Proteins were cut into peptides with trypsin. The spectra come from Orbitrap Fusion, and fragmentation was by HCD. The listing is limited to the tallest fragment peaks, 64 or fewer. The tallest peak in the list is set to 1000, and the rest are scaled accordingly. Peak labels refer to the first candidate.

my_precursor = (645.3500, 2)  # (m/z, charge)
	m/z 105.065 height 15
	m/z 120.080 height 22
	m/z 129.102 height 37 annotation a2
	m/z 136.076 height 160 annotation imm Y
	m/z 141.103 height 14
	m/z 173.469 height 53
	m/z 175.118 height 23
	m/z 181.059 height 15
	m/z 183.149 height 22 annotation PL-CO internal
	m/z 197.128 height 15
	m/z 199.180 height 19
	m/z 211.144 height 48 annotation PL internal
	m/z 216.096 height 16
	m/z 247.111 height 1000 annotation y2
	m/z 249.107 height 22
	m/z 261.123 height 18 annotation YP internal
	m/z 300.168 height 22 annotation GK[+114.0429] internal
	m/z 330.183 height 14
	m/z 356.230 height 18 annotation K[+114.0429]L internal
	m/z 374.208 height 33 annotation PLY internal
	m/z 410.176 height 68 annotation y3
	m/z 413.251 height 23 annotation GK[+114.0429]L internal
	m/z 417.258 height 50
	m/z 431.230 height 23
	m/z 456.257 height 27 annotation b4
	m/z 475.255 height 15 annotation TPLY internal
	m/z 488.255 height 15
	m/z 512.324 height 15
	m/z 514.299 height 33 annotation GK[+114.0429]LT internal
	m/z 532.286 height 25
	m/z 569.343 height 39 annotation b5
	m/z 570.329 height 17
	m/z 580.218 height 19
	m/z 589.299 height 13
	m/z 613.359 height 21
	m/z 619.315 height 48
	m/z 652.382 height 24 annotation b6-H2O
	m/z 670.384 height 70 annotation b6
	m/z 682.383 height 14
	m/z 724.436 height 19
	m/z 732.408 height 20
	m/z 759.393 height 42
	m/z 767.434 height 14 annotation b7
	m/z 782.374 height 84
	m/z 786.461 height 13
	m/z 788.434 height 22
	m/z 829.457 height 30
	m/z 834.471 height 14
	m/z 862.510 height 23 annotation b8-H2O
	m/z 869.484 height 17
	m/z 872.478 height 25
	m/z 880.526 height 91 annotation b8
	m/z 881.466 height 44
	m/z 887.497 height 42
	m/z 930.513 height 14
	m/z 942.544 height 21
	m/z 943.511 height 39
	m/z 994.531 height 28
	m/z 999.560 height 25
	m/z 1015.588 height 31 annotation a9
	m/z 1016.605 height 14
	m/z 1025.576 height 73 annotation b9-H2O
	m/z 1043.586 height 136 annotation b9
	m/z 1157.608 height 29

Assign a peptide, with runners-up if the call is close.
GVGK[+114.0429]LTPLYPM - 0.99

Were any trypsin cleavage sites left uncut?
The peptide contains none.

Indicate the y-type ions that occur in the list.
y2 and y3.